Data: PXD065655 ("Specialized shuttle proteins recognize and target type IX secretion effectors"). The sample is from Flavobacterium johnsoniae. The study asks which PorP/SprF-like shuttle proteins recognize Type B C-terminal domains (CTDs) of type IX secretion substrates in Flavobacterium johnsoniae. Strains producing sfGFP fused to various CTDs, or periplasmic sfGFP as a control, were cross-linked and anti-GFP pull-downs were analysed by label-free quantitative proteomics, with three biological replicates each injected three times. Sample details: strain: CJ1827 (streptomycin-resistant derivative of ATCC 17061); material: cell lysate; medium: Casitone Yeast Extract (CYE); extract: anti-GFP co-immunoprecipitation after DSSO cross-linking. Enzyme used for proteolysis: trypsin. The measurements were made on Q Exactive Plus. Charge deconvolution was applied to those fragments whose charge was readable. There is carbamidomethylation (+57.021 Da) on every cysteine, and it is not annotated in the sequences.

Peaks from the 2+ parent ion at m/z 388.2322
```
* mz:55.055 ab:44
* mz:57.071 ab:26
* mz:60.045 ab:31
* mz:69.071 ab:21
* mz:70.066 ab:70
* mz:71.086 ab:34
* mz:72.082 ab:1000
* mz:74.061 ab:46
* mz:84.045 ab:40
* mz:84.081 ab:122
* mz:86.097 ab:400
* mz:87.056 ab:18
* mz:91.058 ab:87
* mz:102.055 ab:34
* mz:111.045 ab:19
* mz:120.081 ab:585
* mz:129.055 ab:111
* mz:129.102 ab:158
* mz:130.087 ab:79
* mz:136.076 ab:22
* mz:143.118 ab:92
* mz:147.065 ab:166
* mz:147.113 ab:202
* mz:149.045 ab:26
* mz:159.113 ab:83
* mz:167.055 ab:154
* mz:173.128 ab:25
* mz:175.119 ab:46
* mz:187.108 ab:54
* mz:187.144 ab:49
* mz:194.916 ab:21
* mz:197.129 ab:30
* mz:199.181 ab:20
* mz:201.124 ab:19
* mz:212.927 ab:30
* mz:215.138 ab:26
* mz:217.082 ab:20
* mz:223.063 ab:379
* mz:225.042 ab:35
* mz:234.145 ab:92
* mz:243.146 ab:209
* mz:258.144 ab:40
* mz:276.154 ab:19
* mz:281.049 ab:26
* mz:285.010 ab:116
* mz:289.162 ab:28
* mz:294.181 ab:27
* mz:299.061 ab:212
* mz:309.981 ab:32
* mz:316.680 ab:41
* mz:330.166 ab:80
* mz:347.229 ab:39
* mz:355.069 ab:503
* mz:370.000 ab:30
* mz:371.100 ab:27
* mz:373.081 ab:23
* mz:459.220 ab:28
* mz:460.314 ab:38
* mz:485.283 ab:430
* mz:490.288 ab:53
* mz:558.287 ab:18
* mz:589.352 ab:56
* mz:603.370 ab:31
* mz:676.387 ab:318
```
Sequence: VSELLSK
ID confidence: 95%
PTMs: none
Chemical formula: C34H62N8O12
Theoretical neutral mass: 774.4487 Da
Error: +1.5 ppm
Bonds covered: 6 of 6
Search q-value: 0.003
Order taken from the database: none
Peak assignments: 147.113 (y1), 234.145 (y2), 347.229 (y3), 460.314 (y4), 589.352 (y5), 676.387 (y6), 187.108 (b2), 129.102 (y1-18), 130.087 (y1-17), 159.113 (a2), 330.166 (internal SEL), 60.045 (immonium S), 72.082 (immonium V), 84.045 (immonium E-18), 84.081 (immonium K-17), 86.097 (immonium L/I), 102.055 (immonium E)